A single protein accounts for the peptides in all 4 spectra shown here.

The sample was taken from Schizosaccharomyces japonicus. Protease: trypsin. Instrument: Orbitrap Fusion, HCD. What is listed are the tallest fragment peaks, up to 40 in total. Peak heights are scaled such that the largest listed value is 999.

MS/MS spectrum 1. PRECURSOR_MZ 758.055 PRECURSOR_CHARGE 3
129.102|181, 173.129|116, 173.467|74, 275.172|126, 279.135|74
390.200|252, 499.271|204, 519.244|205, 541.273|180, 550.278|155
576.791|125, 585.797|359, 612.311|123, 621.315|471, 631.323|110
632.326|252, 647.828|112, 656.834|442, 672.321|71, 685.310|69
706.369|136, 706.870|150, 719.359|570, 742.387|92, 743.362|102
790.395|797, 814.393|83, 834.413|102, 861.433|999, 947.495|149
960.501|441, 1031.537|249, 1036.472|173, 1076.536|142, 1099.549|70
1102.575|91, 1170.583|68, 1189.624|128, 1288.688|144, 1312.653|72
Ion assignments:
129.102,y1-H2O
275.172,y3
390.200,y4
499.271,b4
519.244,y5
541.273,b10-H2O^2
550.278,b10^2
576.791,b11-H2O^2
585.797,b11^2
612.311,b12-H2O^2
621.315,b12^2
632.326,y6
647.828,b13-H2O^2
656.834,b13^2
706.369,b14^2
706.870,b14^2 iso1
719.359,y7
790.395,y8
861.433,y9
960.501,y10
1031.537,y11
1099.549,b10
1102.575,y12
1170.583,b11
1312.653,b13
Possible sequences: {"KPLC(cam)PTETTAAAAVAASLEN(deam)GAK": 0.99}

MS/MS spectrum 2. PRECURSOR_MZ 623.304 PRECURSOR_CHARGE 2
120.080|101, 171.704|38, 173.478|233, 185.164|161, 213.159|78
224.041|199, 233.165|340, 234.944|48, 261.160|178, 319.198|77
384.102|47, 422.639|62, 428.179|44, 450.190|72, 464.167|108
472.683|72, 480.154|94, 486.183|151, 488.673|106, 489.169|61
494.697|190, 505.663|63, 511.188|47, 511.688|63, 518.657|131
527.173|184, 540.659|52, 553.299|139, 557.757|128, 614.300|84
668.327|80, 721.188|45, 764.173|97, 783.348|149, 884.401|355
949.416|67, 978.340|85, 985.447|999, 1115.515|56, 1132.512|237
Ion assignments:
120.080,immonium F
233.165,a2
261.160,b2
319.198,y3
553.299,y5
557.757,y10-H2O^2
614.300,prec-H2O^2
668.327,y6
783.348,y7
884.401,y8
985.447,y9
1132.512,y10
Possible sequences: {"IFTTDDAYATK": 0.99}

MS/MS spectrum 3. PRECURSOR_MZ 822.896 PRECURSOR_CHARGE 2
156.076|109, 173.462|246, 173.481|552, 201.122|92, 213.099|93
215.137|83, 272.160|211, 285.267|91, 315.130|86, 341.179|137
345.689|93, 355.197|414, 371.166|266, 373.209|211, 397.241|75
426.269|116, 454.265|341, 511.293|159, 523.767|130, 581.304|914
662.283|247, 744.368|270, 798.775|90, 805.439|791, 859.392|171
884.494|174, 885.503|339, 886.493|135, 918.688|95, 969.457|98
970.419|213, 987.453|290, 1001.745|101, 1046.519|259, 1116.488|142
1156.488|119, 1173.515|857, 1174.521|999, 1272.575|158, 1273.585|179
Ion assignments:
156.076,y1
201.122,TV internal
213.099,y2
215.137,LT internal
272.160,b3
315.130,GEQ internal
355.197,b4-H2O
371.166,y4
373.209,b4
454.265,b5-H2O
581.304,y6
744.368,y7
859.392,y8
970.419,y9-NH3
987.453,y9
1116.488,y10
1156.488,y11-NH3
1173.515,y11
1174.521,y11 iso1
1272.575,y12
1273.585,y12 iso1
Possible sequences: {"TGLTVGEQDYPISAGH": 0.99}

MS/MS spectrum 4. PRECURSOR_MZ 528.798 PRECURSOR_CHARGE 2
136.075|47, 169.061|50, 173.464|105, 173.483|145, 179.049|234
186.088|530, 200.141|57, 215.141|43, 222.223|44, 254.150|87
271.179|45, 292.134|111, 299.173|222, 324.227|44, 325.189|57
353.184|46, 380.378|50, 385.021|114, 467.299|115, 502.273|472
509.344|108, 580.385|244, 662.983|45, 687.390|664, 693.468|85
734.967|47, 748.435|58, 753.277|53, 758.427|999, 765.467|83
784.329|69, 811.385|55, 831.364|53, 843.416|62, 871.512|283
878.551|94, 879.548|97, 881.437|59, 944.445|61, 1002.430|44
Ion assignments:
169.061,b2-NH3
179.049,y1
186.088,b2
271.179,a3
292.134,y2
299.173,b3
324.227,PII internal
353.184,b4-NH3
502.273,y4
687.390,y6
748.435,b8-NH3
758.427,y7
765.467,b8
871.512,y8
878.551,b9
879.548,b9 iso1
Possible sequences: {"ANIAGKPIIC(cam)": 0.99}

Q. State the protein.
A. Pyruvate kinase (pyk1, B6K173).

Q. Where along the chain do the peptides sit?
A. TGLTVGEQDYPISAGH (99-114), IFTTDDAYATK (117-127), ANIAGKPIIC (294-303), KPLCPTETTAAAAVAASLENGAK (381-403).

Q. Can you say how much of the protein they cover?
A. The sequence coverage is 60 of 511 residues, equal to 12%.